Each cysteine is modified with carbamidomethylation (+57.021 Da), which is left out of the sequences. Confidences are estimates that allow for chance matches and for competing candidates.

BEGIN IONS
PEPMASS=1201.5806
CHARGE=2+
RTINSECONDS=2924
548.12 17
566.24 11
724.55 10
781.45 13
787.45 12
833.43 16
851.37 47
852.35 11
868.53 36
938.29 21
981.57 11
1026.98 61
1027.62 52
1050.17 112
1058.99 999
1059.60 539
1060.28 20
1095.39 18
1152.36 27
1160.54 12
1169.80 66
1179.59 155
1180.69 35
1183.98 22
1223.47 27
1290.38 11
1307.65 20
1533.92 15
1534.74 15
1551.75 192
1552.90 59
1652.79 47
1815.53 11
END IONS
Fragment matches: 781.45 y9 | 868.53 y10 +S | 1179.59 y13 +PTL | 1307.65 y14 +Q | 1551.75 y16 +PF | 1652.79 y17 +T | 1058.99 y21 2+ | 1152.36 y22 2+ +W | 1223.47 b10 | 1050.17 y21-H2O 2+ | 833.43 b7-H2O | 1180.69 y13 M+1 | 1552.90 y16 M+1
What it could be:
#1 VWPGM[Oxidation]YTPFQPTLSGGGGSGYVK 0.98
PTMs: oxidation on M5
Calculated monoisotopic mass: 2401.1413 Da
Error: +2.2 ppm
Matched intensity: 64%
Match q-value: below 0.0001
Observed mass: 2401.147 Da

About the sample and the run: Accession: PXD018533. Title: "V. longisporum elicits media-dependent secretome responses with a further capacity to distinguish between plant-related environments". The sample was sourced from Verticillium longisporum. Recorded for this sample: strain: Vl43; material: culture supernatant (exoproteome); medium: simulated xylem medium; time: 4 days in test medium after 4 days pre-culture. Protease for the digest: trypsin. Acquisition details: instrument LTQ Orbitrap Velos, fragmentation CID. Expect fragment mass errors of up to 0.5 m/z.